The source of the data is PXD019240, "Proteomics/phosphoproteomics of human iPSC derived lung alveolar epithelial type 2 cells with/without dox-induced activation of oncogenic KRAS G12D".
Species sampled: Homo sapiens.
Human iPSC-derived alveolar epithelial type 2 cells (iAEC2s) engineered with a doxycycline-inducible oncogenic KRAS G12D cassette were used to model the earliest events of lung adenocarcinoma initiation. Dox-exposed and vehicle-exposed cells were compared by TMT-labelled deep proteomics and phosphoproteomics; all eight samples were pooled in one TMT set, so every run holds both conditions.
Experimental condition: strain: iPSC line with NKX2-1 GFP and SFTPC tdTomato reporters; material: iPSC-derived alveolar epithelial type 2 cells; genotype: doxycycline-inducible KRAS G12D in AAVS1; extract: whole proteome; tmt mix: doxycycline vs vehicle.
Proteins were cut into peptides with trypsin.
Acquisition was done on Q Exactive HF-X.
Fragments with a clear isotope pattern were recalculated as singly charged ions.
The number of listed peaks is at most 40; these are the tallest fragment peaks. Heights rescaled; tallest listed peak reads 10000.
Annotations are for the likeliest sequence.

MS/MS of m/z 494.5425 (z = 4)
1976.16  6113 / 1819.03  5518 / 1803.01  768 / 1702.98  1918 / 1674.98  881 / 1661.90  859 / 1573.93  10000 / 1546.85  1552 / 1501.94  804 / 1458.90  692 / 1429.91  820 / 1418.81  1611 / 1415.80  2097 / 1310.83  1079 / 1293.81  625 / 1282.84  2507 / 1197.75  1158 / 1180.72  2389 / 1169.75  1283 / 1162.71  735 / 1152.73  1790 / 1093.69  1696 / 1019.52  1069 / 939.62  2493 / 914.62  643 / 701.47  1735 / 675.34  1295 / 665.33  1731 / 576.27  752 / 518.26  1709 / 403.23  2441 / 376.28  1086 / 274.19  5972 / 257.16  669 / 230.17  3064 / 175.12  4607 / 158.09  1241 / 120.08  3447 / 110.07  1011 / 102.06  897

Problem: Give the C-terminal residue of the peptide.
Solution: The residue is arginine (R).

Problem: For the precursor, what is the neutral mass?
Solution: In daltons, 1974.141, from (m/z − 1.00728) × 4.

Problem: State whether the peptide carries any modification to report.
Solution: Yes. Modification(s): a TMT 6/10/11-plex tag on the N-terminus and a TMT 6/10/11-plex tag on K2.

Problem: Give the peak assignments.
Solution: 175.12: y(1) +R, 274.19: y(2) +V, 403.23: y(3) +E, 518.26: y(4) +D, 665.33: y(5) +F, 1019.52: y(9), 701.47: b(2) +[TMT6plex]-NK[TMT6plex], 1197.75: b(7), 1310.83: b(8) +L, 158.09: y(1)-NH3, 257.16: y(2)-NH3, 939.62: b(4)-NH3, 1093.69: b(6)-NH3, 1180.72: b(7)-NH3, 1293.81: b(8)-NH3, 1169.75: a(7), 1282.84: a(8), 102.06: E immonium, 120.08: F immonium, 230.17: tag ion

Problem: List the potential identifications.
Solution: [TMT6plex]-NK[TMT6plex]VRPGSLFDEVR
ID confidence: 0.99

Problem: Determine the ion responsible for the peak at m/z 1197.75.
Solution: That peak, m/z 1197.75, is b(7): the first 7 residues (NKVRPGS), charge 1+.